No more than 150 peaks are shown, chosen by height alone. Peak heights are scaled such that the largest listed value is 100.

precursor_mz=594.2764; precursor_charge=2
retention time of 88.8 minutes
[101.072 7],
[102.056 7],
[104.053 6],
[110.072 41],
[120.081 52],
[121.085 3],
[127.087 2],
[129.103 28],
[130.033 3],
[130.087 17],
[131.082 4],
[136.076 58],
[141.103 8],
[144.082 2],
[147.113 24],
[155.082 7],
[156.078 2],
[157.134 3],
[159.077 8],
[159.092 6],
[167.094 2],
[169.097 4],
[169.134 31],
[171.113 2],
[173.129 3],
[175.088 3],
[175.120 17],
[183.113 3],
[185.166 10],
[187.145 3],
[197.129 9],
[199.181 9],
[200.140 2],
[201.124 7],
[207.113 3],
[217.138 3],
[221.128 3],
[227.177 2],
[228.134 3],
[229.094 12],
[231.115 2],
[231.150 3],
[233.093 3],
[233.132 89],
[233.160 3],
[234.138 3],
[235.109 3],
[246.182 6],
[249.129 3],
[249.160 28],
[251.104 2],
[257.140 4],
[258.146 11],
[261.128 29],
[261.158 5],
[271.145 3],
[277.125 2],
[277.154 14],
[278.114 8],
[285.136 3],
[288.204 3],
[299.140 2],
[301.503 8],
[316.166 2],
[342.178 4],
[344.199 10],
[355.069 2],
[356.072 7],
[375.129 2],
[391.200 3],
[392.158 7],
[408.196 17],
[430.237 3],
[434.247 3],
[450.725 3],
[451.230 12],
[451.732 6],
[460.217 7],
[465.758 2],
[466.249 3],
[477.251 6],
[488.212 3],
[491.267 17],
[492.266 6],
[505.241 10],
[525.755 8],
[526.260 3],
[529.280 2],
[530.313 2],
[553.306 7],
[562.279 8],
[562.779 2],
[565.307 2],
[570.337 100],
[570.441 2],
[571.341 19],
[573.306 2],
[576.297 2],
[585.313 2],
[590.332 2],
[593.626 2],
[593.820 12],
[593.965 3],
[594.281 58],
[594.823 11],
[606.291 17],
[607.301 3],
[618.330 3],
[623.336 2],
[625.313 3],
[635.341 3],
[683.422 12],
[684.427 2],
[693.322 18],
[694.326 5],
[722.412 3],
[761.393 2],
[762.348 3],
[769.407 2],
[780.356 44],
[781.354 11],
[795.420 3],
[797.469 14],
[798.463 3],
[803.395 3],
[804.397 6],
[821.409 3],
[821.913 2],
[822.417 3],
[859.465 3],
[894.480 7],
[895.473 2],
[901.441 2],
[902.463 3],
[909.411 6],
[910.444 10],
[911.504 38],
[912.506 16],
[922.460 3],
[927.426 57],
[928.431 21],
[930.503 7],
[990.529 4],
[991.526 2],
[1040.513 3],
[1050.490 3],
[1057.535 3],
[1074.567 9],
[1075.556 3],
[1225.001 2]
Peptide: M[+15.9949]LFSSN[+0.9840]GGMVK [99%]
Modifications: oxidation on M1 and deamidation on N6 | Monoisotopic mass: 1186.5362 Da | Precursor mass error: +1.7 ppm | Matched intensity: 36% | Cleavages seen: 9 of 10 | Measured neutral mass: 1186.538 Da | Order not shown by the fragments: G8-M9
Fragment ions: y1+ = 147.113; y2+ = 246.182; y4+ = 434.247; y5+ = 491.267; y6+ = 606.291; y7+ = 693.322; y8+ = 780.356; y9+ = 927.426; y10+ = 1040.513; b2+ = 261.128; b3+ = 408.196; y1-H2O+ = 129.103; y1-NH3+ = 130.087; y8-H2O+ = 762.348; y9-H2O+ = 909.411; b2-CH4SO+ = 197.129; b3-CH4SO+ = 344.199; a2+ = 233.132; precursor-CH4SO++ = 562.279; immonium M = 104.053; immonium F = 120.081; immonium F isotope = 121.085; a2+ isotope = 234.138; y5+ isotope = 492.266; precursor-CH4SO++ isotope = 562.779; y7+ isotope = 694.326; y8+ isotope = 781.354; y9+ isotope = 928.431

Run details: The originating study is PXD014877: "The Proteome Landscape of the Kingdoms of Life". Peptides were generated by digestion with trypsin. Precursors were fragmented using HCD; instrument: Q Exactive.